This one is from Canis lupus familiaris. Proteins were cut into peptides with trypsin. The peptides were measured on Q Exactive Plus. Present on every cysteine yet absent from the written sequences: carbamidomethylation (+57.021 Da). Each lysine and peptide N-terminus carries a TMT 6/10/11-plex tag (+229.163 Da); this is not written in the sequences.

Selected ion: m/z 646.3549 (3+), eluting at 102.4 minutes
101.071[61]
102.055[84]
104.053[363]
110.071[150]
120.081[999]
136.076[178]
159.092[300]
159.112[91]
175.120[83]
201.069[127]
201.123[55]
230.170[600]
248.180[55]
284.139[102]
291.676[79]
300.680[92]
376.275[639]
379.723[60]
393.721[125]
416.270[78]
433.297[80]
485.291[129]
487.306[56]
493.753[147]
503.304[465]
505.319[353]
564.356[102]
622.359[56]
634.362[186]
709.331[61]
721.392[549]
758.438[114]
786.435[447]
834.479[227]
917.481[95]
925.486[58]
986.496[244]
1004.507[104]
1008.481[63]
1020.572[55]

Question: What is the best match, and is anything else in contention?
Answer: SVSPWMSVLSEEK (0.99)

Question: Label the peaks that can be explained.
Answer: 376.275 y1, 505.319 y2, 634.362 y3, 721.392 y4, 834.479 y5, 1020.572 y7, 416.270 b2, 503.304 b3, 786.435 b5, 917.481 b6, 1004.507 b7, 487.306 y2-18, 485.291 b3-18, 986.496 b7-18, 758.438 a5, 201.123 LS internal, 284.139 PW internal, 102.055 immonium E, 104.053 immonium M, 159.092 immonium W, 230.170 intact tag

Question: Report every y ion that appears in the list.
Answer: y1, y2, y3, y4, y5 and y7.

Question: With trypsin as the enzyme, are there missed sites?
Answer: Zero missed sites.